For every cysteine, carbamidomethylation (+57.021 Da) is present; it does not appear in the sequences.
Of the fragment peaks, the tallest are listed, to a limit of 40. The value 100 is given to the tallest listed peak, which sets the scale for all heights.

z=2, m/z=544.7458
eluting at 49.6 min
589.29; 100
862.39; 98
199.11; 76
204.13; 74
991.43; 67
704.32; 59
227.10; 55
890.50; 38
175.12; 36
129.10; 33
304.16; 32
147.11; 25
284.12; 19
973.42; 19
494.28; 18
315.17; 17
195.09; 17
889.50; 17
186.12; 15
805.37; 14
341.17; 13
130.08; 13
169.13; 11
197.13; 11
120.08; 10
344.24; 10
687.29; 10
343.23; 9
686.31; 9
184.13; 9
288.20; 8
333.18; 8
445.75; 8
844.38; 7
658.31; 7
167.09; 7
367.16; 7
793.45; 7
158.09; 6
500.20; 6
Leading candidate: PEGTN[+0.9840]GVEER 99%
Chemical formula: C43H69N13O20
Calculated mass: 1087.4782 Da
Error: -1.0 ppm
Share of listed intensity explained: 62%
Backbone bonds with an ion: 7 of 9
Taxon: Homo sapiens
Neutral mass: 1087.477 Da
Matched peaks:
158.09 y1-NH3
175.12 y1
199.11 a2
227.10 b2
284.12 b3
304.16 y2
367.16 b4-H2O
500.20 b5
589.29 y5
686.31 y6-H2O
687.29 y6-NH3
704.32 y6
805.37 y7
844.38 y8-H2O
862.39 y8
973.42 y9-H2O
991.43 y9

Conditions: The biological material was derived from Homo sapiens. The sample: clinical group: histologically normal; time: adult; material: prostate; extract: basic reversed-phase peptide fractionation; method: basic reversed-phase fractionation, LTQ Orbitrap Elite; fraction: 16. Acquired with HCD fragmentation.